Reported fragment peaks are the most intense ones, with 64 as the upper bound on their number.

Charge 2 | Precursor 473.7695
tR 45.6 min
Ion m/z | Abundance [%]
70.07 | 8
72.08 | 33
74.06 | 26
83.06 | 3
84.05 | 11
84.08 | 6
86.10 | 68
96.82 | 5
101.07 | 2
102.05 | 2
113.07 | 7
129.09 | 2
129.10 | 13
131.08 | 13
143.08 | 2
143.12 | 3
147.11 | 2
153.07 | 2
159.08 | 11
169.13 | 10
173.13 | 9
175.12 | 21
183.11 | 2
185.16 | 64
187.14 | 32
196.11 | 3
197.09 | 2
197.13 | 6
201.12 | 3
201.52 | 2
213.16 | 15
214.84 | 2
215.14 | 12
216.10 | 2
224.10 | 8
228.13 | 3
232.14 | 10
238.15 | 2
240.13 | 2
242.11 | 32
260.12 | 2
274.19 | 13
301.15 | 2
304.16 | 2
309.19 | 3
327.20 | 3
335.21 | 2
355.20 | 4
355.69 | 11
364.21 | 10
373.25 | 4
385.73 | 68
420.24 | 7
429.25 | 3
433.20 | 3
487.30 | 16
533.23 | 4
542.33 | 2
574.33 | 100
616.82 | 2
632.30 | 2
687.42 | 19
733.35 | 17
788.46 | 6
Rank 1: ASTISNVVR
Assignment confidence: firm
Elemental formula: C39H71N13O14
Calculated monoisotopic mass: 945.5243 Da
Error: +0.1 ppm
Cleavages seen: 7 of 8
Taxon: Escherichia coli
Neutral mass: 945.524 Da
Stretches of unproven order: A1-S2
Peak labels:
V immonium: 72.08
T immonium: 74.06
L/I immonium: 86.10
a2: 131.08
b2: 159.08
IS-CO internal: 173.13
y1: 175.12
IS-H2O internal: 183.11
TI-CO internal: 187.14
TI-H2O internal: 197.13
IS internal: 201.12
TI internal: 215.14
b3-H2O: 242.11
b3: 260.12
y2: 274.19
y6-H2O++: 335.21
b4-H2O: 355.20
y3: 373.25
y7-H2O++: 385.73
y8-H2O++: 429.25
y4: 487.30
y5: 574.33
y6: 687.42
y7: 788.46

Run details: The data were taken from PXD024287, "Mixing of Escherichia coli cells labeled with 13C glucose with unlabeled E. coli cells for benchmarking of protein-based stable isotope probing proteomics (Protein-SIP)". Organism(s): Escherichia coli. The sample: strain: K-12; material: cell pellet; medium: M9 minimal medium with glucose. The enzyme used for digestion was trypsin. Mass spectrometer: Q Exactive Plus. Fragmentation method: HCD.